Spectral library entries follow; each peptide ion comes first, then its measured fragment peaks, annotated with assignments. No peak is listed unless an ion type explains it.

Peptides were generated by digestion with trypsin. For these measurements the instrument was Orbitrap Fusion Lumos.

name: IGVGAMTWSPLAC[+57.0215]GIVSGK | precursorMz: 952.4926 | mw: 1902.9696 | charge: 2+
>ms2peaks
mass_to_charge=104.052; abundance=54; assignment=Imm-M,
mass_to_charge=129.102; abundance=113; assignment=y1-H2O,
mass_to_charge=147.112; abundance=76; assignment=y1,
mass_to_charge=157.096; abundance=67; assignment=int GV,
mass_to_charge=159.091; abundance=80; assignment=Imm-W,
mass_to_charge=171.112; abundance=83; assignment=b2,
mass_to_charge=204.134; abundance=127; assignment=y2,
mass_to_charge=214.118; abundance=149; assignment=int GVG,
mass_to_charge=228.133; abundance=70; assignment=int VGA,
mass_to_charge=260.104; abundance=69; assignment=int GAM,
mass_to_charge=282.180; abundance=130; assignment=int PLA,
mass_to_charge=285.155; abundance=281; assignment=int GVGA,
mass_to_charge=291.166; abundance=356; assignment=y3,
mass_to_charge=331.142; abundance=101; assignment=int C[+57.0215]GI,
mass_to_charge=361.152; abundance=61; assignment=int GAMT,
mass_to_charge=370.246; abundance=114; assignment=a5,
mass_to_charge=390.234; abundance=334; assignment=y4,
mass_to_charge=398.241; abundance=61; assignment=b5,
mass_to_charge=402.178; abundance=52; assignment=int LAC[+57.0215]G,
mass_to_charge=430.211; abundance=76; assignment=int C[+57.0215]GIV,
mass_to_charge=442.212; abundance=54; assignment=int PLAC[+57.0215],
mass_to_charge=484.258; abundance=57; assignment=int WSPL,
mass_to_charge=499.232; abundance=161; assignment=int PLAC[+57.0215]G,
mass_to_charge=503.312; abundance=60; assignment=y5,
mass_to_charge=560.339; abundance=269; assignment=y6,
mass_to_charge=612.318; abundance=291; assignment=b7-H2O,
mass_to_charge=720.369; abundance=380; assignment=y7,
mass_to_charge=791.408; abundance=390; assignment=y8,
mass_to_charge=885.432; abundance=95; assignment=b9-H2O,
mass_to_charge=904.481; abundance=76; assignment=y9,
mass_to_charge=1001.541; abundance=999; assignment=y10,
mass_to_charge=1088.574; abundance=724; assignment=y11,
mass_to_charge=1274.657; abundance=264; assignment=y12,
mass_to_charge=1375.697; abundance=275; assignment=y13,
mass_to_charge=1506.739; abundance=162; assignment=y14
Conf.: 99%

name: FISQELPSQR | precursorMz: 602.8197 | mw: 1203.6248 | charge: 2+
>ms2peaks
mass_to_charge=120.081; abundance=260; assignment=Imm-F,
mass_to_charge=175.120; abundance=75; assignment=y1,
mass_to_charge=185.092; abundance=26; assignment=int PS,
mass_to_charge=201.123; abundance=21; assignment=int IS,
mass_to_charge=216.098; abundance=93; assignment=int SQ,
mass_to_charge=233.164; abundance=459; assignment=a2,
mass_to_charge=258.106; abundance=17; assignment=int QE,
mass_to_charge=261.158; abundance=123; assignment=b2,
mass_to_charge=303.175; abundance=14; assignment=y2,
mass_to_charge=345.139; abundance=72; assignment=int SQE,
mass_to_charge=348.188; abundance=40; assignment=b3,
mass_to_charge=390.209; abundance=28; assignment=y3,
mass_to_charge=420.220; abundance=21; assignment=y7-H2O++,
mass_to_charge=470.232; abundance=69; assignment=y4-NH3,
mass_to_charge=487.261; abundance=357; assignment=y4,
mass_to_charge=600.344; abundance=197; assignment=y5,
mass_to_charge=711.381; abundance=16; assignment=y6-H2O,
mass_to_charge=729.388; abundance=263; assignment=y6,
mass_to_charge=840.421; abundance=39; assignment=y7-NH3,
mass_to_charge=857.448; abundance=115; assignment=y7,
mass_to_charge=926.476; abundance=30; assignment=y8-H2O,
mass_to_charge=927.459; abundance=26; assignment=y8-NH3,
mass_to_charge=944.479; abundance=999; assignment=y8
Conf.: 99%

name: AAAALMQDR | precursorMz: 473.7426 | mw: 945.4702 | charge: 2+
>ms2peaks
mass_to_charge=101.071; abundance=17; assignment=Imm-Q,
mass_to_charge=104.053; abundance=23; assignment=Imm-M,
mass_to_charge=115.086; abundance=490; assignment=a2,
mass_to_charge=143.081; abundance=601; assignment=b2,
mass_to_charge=157.133; abundance=54; assignment=int AL-CO,
mass_to_charge=158.093; abundance=40; assignment=y1-NH3,
mass_to_charge=175.119; abundance=380; assignment=y1,
mass_to_charge=185.128; abundance=51; assignment=int AL,
mass_to_charge=186.124; abundance=15; assignment=a3,
mass_to_charge=214.118; abundance=565; assignment=b3,
mass_to_charge=217.137; abundance=46; assignment=int LM-CO,
mass_to_charge=245.130; abundance=24; assignment=int LM,
mass_to_charge=256.165; abundance=84; assignment=int AAL,
mass_to_charge=257.160; abundance=89; assignment=a4,
mass_to_charge=260.106; abundance=40; assignment=int MQ,
mass_to_charge=285.155; abundance=172; assignment=b4,
mass_to_charge=290.146; abundance=58; assignment=y2,
mass_to_charge=327.202; abundance=48; assignment=int AAAL,
mass_to_charge=370.245; abundance=34; assignment=a5,
mass_to_charge=375.133; abundance=18; assignment=int MQD,
mass_to_charge=398.238; abundance=29; assignment=b5,
mass_to_charge=401.180; abundance=60; assignment=y3-NH3,
mass_to_charge=418.204; abundance=262; assignment=y3,
mass_to_charge=532.220; abundance=53; assignment=y4-NH3,
mass_to_charge=549.244; abundance=935; assignment=y4,
mass_to_charge=645.303; abundance=35; assignment=y5-NH3,
mass_to_charge=662.328; abundance=999; assignment=y5,
mass_to_charge=733.365; abundance=763; assignment=y6,
mass_to_charge=804.401; abundance=775; assignment=y7,
mass_to_charge=875.437; abundance=70; assignment=y8
Conf.: 99%